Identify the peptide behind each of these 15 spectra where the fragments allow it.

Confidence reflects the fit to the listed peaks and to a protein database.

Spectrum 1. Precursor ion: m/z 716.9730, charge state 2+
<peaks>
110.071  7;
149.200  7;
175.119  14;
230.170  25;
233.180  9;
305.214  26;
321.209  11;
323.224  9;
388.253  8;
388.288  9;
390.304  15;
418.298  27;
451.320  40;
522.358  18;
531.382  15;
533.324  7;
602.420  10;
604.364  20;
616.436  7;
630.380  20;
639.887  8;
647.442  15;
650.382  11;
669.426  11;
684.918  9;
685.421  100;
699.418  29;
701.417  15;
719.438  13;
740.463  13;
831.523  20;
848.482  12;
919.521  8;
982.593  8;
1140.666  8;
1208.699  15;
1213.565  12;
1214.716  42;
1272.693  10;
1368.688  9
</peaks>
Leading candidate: [TMTpro]-IIAPSPVK[TMTpro] - 55%
Assigned peaks:
* 451.320 = y1
* 647.442 = y3
* 831.523 = y5
* 418.298 = b1
* 531.382 = b2
* 602.420 = b3
* 390.304 = a1
* 305.214 = intact tag

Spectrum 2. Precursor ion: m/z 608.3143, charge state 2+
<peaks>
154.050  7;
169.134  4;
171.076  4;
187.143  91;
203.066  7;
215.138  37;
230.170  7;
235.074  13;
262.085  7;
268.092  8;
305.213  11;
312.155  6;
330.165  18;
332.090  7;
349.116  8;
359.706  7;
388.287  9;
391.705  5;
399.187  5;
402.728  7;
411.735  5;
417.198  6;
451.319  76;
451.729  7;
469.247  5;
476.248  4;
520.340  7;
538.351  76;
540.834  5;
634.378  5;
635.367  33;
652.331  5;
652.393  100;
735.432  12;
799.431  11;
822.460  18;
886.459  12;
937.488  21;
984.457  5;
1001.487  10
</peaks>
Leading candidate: no confident match

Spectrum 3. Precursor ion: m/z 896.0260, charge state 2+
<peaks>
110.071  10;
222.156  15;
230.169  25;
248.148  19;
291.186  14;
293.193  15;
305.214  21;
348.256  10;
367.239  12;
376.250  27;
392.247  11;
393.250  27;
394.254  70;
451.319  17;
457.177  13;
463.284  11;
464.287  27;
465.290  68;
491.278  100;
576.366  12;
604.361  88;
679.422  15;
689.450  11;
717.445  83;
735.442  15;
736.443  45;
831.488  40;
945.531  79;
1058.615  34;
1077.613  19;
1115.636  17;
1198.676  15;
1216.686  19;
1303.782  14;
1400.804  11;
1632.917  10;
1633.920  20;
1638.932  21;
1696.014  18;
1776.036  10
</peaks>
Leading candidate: no confident match

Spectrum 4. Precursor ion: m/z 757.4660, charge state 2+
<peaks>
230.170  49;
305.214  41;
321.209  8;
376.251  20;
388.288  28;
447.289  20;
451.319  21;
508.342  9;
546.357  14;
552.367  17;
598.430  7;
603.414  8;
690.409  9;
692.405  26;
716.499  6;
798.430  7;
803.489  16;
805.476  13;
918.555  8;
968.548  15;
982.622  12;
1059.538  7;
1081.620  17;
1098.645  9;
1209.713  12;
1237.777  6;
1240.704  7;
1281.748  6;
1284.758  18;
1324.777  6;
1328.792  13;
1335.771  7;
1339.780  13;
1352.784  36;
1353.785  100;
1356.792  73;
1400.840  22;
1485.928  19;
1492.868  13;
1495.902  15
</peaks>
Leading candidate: unknown

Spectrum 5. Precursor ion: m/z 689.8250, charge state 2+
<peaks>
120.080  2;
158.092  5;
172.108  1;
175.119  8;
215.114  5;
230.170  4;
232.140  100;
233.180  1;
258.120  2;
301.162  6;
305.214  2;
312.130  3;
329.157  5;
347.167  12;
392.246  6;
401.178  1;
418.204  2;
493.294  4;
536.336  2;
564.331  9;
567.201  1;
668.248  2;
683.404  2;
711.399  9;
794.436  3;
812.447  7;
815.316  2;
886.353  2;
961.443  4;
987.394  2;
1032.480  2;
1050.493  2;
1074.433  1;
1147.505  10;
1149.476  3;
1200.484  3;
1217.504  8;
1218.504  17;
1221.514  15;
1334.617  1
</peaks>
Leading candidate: unidentified

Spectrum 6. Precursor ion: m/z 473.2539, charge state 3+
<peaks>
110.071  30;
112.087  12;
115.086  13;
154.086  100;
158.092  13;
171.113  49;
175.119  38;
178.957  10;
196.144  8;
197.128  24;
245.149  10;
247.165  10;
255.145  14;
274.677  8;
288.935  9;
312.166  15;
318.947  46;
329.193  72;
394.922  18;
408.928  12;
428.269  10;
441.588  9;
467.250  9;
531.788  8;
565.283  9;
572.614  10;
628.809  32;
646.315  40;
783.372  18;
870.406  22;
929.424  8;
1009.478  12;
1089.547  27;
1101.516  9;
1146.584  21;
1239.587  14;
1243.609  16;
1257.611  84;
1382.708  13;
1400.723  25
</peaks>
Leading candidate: [TMTpro]-SRSHTSEGPR - 90%
Monoisotopic mass: 1416.7394 Da
Assigned peaks:
* 175.119 = y1
* 329.193 = y3
* 646.315 = y6
* 783.372 = y7
* 870.406 = y8
* 274.677 = b2++
* 1146.584 = b8
* 158.092 = y1-NH3
* 255.145 = y2-NH3
* 312.166 = y3-NH3
* 1009.478 = y9-NH3
* 565.283 = b8-NH3++
* 467.250 = parent-H2O+++
* 110.071 = immonium H
* 112.087 = immonium R-NH3

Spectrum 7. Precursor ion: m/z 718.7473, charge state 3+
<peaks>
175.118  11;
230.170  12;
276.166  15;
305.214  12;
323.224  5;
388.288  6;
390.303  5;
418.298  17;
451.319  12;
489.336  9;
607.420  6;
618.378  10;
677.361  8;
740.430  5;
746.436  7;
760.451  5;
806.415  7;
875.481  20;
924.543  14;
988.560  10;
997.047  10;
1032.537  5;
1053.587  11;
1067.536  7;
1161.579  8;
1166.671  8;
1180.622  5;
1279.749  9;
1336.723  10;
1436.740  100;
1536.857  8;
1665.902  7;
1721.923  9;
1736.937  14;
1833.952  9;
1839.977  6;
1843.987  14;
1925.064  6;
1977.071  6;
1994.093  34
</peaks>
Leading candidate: unassigned

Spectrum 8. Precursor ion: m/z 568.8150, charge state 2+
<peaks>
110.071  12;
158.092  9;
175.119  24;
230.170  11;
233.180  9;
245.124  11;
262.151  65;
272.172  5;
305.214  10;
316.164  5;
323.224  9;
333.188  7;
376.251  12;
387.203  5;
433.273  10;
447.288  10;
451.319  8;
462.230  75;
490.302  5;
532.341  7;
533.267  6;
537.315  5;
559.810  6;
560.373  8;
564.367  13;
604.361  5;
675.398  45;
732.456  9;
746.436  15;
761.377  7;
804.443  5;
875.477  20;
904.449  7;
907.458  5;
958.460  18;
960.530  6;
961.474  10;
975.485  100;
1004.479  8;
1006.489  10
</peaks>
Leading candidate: [TMTpro]-AALDGTER - 55%
Assigned peaks:
* 175.119 = y1
* 462.230 = y4
* 761.377 = y7
* 376.251 = b1
* 447.288 = b2
* 560.373 = b3
* 675.398 = b4
* 158.092 = y1-NH3
* 559.810 = parent-H2O++
* 305.214 = intact tag

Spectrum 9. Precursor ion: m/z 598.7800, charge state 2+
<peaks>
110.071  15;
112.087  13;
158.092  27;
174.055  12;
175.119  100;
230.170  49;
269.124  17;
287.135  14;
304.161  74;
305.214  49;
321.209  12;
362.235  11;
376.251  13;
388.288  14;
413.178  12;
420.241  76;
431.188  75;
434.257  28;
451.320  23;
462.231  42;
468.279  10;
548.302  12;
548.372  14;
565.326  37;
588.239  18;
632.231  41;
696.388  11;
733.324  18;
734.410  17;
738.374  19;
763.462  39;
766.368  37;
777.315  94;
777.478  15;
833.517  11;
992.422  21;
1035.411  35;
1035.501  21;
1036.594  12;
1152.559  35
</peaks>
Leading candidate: not identified

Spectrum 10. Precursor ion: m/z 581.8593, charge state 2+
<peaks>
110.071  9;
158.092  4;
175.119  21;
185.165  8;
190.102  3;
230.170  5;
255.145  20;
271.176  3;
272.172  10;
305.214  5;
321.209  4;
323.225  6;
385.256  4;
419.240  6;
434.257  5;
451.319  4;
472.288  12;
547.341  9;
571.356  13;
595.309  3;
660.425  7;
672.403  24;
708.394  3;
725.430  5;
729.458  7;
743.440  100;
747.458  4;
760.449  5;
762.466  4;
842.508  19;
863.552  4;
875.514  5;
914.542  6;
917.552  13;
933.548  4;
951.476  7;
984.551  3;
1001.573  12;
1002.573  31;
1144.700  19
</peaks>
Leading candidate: [TMTpro]-ELLSQIR - 50%; [TMTpro]-ELISQLR - 25%; [TMTpro]-ELLSQLR - 5%
Leucine and isoleucine cannot be told apart here.
Assigned peaks (best match):
* 175.119 = y1
* 729.458 = y6
* 434.257 = b1
* 547.341 = b2
* 660.425 = b3
* 747.458 = b4
* 875.514 = b5
* 158.092 = y1-NH3
* 271.176 = y2-NH3
* 305.214 = intact tag

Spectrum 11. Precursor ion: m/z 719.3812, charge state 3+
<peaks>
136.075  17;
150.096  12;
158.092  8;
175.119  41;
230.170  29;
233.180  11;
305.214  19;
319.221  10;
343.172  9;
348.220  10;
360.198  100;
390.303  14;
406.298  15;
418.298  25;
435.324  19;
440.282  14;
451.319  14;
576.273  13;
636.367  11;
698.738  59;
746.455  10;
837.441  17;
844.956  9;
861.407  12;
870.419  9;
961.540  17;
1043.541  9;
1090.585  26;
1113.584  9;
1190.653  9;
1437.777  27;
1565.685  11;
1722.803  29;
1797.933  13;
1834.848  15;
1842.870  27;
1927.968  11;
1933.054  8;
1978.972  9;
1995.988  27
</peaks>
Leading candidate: unknown

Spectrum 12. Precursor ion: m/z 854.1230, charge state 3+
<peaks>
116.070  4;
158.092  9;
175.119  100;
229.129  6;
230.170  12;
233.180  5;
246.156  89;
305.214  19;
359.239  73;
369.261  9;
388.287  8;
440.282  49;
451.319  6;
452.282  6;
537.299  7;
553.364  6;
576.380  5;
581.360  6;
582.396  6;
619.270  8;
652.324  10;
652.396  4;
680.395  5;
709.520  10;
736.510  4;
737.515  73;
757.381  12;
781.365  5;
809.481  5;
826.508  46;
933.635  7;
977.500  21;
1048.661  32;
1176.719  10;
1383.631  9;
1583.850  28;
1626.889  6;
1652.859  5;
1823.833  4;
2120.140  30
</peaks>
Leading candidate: unknown

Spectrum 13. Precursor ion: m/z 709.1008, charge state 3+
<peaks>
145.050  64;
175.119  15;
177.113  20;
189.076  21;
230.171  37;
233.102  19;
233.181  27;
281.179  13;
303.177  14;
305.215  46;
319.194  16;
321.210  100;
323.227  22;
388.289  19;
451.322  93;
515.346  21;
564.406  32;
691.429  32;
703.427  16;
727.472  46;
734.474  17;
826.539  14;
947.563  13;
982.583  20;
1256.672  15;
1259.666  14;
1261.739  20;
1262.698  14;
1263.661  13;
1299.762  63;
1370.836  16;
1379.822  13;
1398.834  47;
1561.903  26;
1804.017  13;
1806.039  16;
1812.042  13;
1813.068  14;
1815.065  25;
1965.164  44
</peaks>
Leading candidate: [TMTpro]-AK[TMTpro]EFTNVYIK[TMTpro] - 65%
Assigned peaks:
* 451.322 = y1
* 564.406 = y2
* 727.472 = y3
* 826.539 = y4
* 1299.762 = b6
* 1398.834 = b7
* 1561.903 = b8
* 1370.836 = a7
* 703.427 = parent-NH3+++
* 305.215 = intact tag

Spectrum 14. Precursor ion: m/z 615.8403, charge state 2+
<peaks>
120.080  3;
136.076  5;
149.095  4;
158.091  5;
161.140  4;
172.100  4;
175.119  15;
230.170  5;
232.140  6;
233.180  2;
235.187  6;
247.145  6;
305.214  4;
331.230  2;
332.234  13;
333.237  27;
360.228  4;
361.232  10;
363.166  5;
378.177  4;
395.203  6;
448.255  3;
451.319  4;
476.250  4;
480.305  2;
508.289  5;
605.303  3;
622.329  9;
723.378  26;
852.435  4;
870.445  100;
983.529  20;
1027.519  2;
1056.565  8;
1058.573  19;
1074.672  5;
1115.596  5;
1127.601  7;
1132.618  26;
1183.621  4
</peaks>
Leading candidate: not identified

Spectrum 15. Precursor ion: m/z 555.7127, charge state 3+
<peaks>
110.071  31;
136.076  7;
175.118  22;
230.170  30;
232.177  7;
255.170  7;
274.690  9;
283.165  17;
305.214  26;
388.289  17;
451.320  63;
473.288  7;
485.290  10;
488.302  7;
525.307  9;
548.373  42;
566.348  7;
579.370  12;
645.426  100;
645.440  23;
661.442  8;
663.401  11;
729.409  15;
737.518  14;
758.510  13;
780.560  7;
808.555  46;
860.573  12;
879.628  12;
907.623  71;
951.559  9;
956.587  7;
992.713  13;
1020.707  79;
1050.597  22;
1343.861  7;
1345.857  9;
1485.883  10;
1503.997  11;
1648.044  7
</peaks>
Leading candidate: [TMTpro]-K[TMTpro]GILPPK[TMTpro] - 85%
Monoisotopic mass: 1664.1170 Da
Assigned peaks:
* 451.320 = y1
* 548.373 = y2
* 274.690 = y2++
* 645.426 = y3
* 758.510 = y4
* 737.518 = b1
* 907.623 = b3
* 1020.707 = b4
* 879.628 = a3
* 992.713 = a4
* 305.214 = intact tag

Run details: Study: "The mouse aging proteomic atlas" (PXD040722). Origin (species): Mus musculus. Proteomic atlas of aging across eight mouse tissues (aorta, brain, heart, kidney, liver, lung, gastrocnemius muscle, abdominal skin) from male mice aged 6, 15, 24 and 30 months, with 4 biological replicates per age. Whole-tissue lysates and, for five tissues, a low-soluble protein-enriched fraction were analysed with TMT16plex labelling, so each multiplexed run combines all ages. For digestion, trypsin was used. The instrument used was Orbitrap Fusion Lumos.